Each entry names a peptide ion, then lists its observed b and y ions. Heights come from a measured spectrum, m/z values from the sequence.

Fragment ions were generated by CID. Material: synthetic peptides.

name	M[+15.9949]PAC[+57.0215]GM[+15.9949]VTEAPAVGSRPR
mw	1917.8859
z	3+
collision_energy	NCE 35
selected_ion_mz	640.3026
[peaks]
1404.596 <1%> b14
1140.612 <1%> y11
1080.416 <3%> b10
1039.564 <1%> y10
1009.379 <4%> b9
910.522 <4%> y9
886.433 <36%> y17(2+)
880.336 <4%> b8
872.894 <3%> b17(2+)
839.485 <17%> y8
837.906 <95%> y16(2+)
824.368 <6%> b16(2+)
802.388 <100%> y15(2+)
779.288 <5%> b7
742.432 <3%> y7
722.372 <90%> y14(2+)
693.862 <23%> y13(2+)
680.220 <10%> b6
671.395 <5%> y6
620.344 <69%> y12(2+)
572.326 <17%> y5
570.810 <95%> y11(2+)
533.185 <7%> b5
520.286 <27%> y10(2+)
515.305 <6%> y4
476.163 <12%> b4
455.764 <38%> y9(2+)
428.273 <1%> y3
420.246 <19%> y8(2+)
336.201 <3%> y6(2+)
316.133 <8%> b3
286.667 <2%> y5(2+)
272.172 <3%> y2
258.156 <3%> y4(2+)
245.095 <14%> b2

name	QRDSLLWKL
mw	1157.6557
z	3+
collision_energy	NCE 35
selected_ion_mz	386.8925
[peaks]
899.473 <2%> b7
713.394 <5%> b6
672.444 <1%> y5
600.310 <48%> b5
559.360 <81%> y4
515.806 <4%> y8(2+)
514.288 <12%> b8(2+)
487.226 <13%> b4
450.240 <5%> b7(2+)
446.276 <100%> y3
437.755 <1%> y7(2+)
400.194 <4%> b3
357.201 <69%> b6(2+)
336.726 <3%> y5(2+)
300.659 <54%> b5(2+)
285.167 <3%> b2
280.184 <72%> y4(2+)
260.197 <4%> y2
244.117 <2%> b4(2+)
223.642 <4%> y3(2+)
143.087 <1%> b2(2+)
132.102 <8%> y1
130.602 <1%> y2(2+)

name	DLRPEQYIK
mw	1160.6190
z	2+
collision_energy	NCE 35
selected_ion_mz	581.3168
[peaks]
1046.599 <1%> y8
1015.521 <92%> b8
933.515 <2%> y7
902.437 <100%> b7
777.414 <49%> y6
739.373 <51%> b6
680.361 <1%> y5
611.315 <28%> b5
551.319 <25%> y4
508.264 <9%> b8(2+)
482.272 <1%> b4
451.722 <39%> b7(2+)
423.260 <10%> y3
389.211 <1%> y6(2+)
385.219 <20%> b3
370.190 <6%> b6(2+)
340.684 <1%> y5(2+)
306.161 <1%> b5(2+)
260.197 <13%> y2
229.118 <3%> b2

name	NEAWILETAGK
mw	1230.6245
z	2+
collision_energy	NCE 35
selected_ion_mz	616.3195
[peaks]
1117.589 <4%> y10
1085.526 <2%> b10
1028.505 <1%> b9
988.546 <100%> y9
957.468 <2%> b8
917.509 <29%> y8
856.420 <17%> b7
731.430 <29%> y7
727.377 <7%> b6
559.298 <8%> y10(2+)
505.262 <10%> y5
501.209 <14%> b4
494.777 <4%> y9(2+)
459.258 <3%> y8(2+)
376.219 <17%> y4
366.219 <1%> y7(2+)
315.130 <17%> b3
309.676 <1%> y6(2+)
275.171 <2%> y3
253.134 <1%> y5(2+)
244.093 <17%> b2
204.134 <2%> y2

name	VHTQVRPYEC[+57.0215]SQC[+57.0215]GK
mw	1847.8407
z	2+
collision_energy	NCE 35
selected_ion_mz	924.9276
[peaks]
1645.721 <3%> b13
1612.721 <25%> y13
1511.673 <11%> y12
1485.690 <46%> b12
1383.614 <18%> y11
1357.632 <10%> b11
1284.546 <24%> y10
1270.600 <15%> b10
1128.445 <63%> y9
1110.569 <71%> b9
1031.392 <2%> y8
981.526 <14%> b8
875.393 <23%> y14(2+)
868.329 <26%> y7
823.364 <24%> b13(2+)
818.463 <8%> b7
806.864 <100%> y13(2+)
739.286 <46%> y6
721.410 <69%> b6
679.320 <3%> b11(2+)
579.255 <18%> y5
565.309 <17%> b5
516.200 <2%> y8(2+)
492.223 <13%> y4
466.241 <5%> b4
434.668 <1%> y7(2+)
364.165 <29%> y3
338.182 <11%> b3